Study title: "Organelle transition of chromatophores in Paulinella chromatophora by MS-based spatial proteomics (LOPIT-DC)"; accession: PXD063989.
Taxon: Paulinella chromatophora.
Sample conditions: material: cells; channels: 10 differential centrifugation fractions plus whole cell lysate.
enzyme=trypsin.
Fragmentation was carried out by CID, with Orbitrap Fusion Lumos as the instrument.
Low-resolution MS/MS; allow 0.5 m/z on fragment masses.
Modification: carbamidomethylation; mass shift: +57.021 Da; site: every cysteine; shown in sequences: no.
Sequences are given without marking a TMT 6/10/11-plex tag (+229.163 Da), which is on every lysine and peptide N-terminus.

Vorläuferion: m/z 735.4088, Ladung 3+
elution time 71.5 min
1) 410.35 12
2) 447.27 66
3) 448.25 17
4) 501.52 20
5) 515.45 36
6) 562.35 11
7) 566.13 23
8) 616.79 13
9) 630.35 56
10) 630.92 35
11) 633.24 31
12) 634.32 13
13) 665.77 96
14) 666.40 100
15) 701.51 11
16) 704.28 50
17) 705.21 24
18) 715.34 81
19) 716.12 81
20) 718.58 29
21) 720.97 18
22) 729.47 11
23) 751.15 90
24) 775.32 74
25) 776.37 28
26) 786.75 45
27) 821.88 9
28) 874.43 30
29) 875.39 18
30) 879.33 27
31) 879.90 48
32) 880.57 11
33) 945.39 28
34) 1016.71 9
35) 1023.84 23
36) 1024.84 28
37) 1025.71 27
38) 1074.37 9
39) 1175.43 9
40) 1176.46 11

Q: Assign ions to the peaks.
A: y4 = 447.27 | y5 +D = 562.35 | y6 +A = 633.24 | y7 +A = 704.28 | y8 +A = 775.32 | y9 +V = 874.43 | y10 +A = 945.39 | y11 +E = 1074.37 | y12 +T = 1175.43 | b3++ +MKT = 410.35 | b5++ +PL = 515.45 | b6++ +T = 566.13 | b7++ +E = 630.35 | b8++ +A = 665.77 | b9++ +V = 715.34 | b10++ +A = 751.15 | b11++ +A = 786.75 | b12++ +A = 821.88 | b13++ +D = 879.90 | precursor-H2O+++ = 729.47 | y4 isotope = 448.25 | y6 isotope = 634.32 | y7 isotope = 705.21 | y8 isotope = 776.37 | y9 isotope = 875.39

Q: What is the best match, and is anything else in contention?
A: MKTPLTEAVAAADSQGR
Estimated probability: 99%

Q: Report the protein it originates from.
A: Phycocyanin, alpha subunit (cpcA, B1X533), residues 1 to 17 (not unique: other genes encoding it, 1).

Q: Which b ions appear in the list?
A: b3, b5, b6, b7, b8, b9, b10, b11, b12 and b13.